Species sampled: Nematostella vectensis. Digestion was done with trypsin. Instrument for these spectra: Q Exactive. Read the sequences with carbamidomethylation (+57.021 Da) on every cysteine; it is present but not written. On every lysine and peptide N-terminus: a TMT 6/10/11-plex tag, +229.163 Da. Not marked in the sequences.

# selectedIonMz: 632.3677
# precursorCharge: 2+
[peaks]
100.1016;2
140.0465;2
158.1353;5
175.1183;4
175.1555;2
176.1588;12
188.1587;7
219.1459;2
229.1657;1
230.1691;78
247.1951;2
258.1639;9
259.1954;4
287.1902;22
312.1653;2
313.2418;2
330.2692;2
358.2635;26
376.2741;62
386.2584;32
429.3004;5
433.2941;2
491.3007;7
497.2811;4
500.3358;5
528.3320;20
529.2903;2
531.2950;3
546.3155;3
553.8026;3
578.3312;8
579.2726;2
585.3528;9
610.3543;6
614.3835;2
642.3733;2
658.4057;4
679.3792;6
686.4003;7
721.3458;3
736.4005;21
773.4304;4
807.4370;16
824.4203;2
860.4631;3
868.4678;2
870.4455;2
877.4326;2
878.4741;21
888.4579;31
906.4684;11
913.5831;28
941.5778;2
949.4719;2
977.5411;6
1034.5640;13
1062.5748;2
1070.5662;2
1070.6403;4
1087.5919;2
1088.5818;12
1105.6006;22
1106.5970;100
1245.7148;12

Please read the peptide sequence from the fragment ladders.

The precursor's neutral mass is 1262.721 Da, given m/z 632.3677 and charge 2+.

y series | from C-terminus | start H2O + H+ (19.018):
y1 376.2741: +357.2563 = K(+229.16)
y2 491.3007: +115.0266 = D
y3 578.3312: +87.0305 = S
y4 679.3792: +101.0480 = T
y5 736.4005: +57.0213 = G
y6 807.4370: +71.0365 = A
y7 878.4741: +71.0371 = A
y8 977.5411: +99.0670 = V
Delta (MH+ - last y): 286.19 = G with the terminal +229.16

b ions: N-terminus first, starting mass one proton (1.007):
b1 287.1902: +286.1829 = G with the terminal +229.16
b2 386.2584: +99.0682 = V
b4 528.3320: +142.0736 = possibly A + A
b5 585.3528: +57.0208 = G
b6 686.4003: +101.0475 = T
b7 773.4304: +87.0301 = S
b8 888.4579: +115.0275 = D
MH+ less water exceeds the last b ion by 357.26, corresponding to K(+229.16)

Match: GVAAGTSDK, calculated mass 1262.724 Da.

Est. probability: 99%
Assignments: 230.1691 whole tag | 259.1954 a1+ | 287.1902 b1+ | 358.2635 a2+ | 376.2741 y1+ | 386.2584 b2+ | 429.3004 a3+ | 491.3007 y2+ | 500.3358 a4+ | 528.3320 b4+ | 578.3312 y3+ | 585.3528 b5+ | 658.4057 a6+ | 679.3792 y4+ | 686.4003 b6+ | 736.4005 y5+ | 773.4304 b7+ | 807.4370 y6+ | 860.4631 y7-H2O+ | 870.4455 b8-H2O+ | 878.4741 y7+ | 888.4579 b8+ | 977.5411 y8+